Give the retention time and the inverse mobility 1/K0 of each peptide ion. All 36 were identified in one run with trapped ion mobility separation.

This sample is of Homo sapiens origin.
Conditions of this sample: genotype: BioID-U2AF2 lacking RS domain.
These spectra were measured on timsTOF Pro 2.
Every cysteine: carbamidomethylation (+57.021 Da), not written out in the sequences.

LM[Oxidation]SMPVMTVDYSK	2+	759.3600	65.4	1.023
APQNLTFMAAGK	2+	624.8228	56.6	0.962
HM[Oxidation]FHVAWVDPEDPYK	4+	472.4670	61.6	0.858
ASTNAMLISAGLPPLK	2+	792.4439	80.1	1.069
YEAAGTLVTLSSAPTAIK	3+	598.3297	74.0	0.958
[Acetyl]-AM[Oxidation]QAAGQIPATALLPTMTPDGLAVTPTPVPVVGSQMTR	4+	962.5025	91.5	1.170
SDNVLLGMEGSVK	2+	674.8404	65.4	0.984
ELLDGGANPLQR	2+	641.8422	60.4	0.974
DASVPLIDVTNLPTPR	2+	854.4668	87.2	1.102
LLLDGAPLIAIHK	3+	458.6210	78.6	0.834
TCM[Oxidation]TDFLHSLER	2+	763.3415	60.6	1.099
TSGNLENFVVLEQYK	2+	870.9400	77.7	1.079
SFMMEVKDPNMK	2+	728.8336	55.3	1.036
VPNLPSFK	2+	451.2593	58.9	0.805
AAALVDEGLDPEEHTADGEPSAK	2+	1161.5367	56.9	1.307
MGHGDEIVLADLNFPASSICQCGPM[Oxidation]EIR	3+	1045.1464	86.8	1.063
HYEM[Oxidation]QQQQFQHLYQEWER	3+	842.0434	62.1	0.966
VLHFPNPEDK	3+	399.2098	49.2	0.773
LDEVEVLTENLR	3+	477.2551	78.0	0.824
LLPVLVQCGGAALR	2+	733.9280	76.4	1.024
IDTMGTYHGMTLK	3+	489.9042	53.2	0.841
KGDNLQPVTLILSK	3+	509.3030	68.1	0.838
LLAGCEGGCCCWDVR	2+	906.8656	59.8	1.101
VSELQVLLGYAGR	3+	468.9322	88.0	0.811
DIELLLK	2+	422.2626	72.9	0.801
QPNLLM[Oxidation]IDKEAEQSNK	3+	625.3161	54.0	0.905
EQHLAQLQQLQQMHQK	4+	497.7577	48.6	0.811
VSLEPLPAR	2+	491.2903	54.9	0.851
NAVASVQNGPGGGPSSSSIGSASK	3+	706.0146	43.5	0.914
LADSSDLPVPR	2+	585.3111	55.9	0.919
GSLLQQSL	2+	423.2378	66.2	0.795
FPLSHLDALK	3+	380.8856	60.9	0.777
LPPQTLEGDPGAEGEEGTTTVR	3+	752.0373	56.6	1.024
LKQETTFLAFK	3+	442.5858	58.2	0.804
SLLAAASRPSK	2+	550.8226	64.6	0.906
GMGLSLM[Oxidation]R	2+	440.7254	49.5	0.822